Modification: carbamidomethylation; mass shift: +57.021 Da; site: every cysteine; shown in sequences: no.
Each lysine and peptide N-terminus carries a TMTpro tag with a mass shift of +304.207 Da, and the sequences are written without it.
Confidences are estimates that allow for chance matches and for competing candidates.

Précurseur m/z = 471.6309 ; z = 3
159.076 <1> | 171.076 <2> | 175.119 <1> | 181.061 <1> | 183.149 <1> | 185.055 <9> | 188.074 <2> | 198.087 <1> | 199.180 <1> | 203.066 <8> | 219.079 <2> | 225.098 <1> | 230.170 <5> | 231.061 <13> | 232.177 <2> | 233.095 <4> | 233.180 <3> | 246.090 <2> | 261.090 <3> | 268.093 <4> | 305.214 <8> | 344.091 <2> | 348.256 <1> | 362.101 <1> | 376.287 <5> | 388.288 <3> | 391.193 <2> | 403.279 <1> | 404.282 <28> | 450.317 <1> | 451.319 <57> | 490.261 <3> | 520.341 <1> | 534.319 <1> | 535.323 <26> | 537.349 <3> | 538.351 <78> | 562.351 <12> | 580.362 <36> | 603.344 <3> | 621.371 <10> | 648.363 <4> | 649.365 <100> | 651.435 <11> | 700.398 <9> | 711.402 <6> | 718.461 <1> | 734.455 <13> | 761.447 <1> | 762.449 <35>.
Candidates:
1. VMNLISK (firm)
Error: -0.7 ppm
Cleavages seen: 6 of 6
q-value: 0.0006
Source protein: Hsc70-interacting protein (St13, P50503)
Position in protein: 353-359
Neutral mass: 1411.871 Da
Residues the ladder does not order: none
Labelled peaks: internal MN 246.090, whole tag 305.214, a1 376.287, b1 404.282, y1 451.319, y2-H2O 520.341, b2 535.323, y2 538.351, a3 621.371, b3 649.365, y3 651.435, a4 734.455, b4 762.449

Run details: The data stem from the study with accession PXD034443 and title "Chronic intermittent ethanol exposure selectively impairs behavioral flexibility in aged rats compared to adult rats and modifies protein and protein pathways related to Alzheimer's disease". Species sampled: Rattus norvegicus. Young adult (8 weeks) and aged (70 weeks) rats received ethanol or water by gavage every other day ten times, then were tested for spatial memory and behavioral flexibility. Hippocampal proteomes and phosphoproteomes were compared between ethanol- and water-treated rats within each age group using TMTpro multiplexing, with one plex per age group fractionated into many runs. The sample was digested using trypsin. Measured on Q Exactive HF.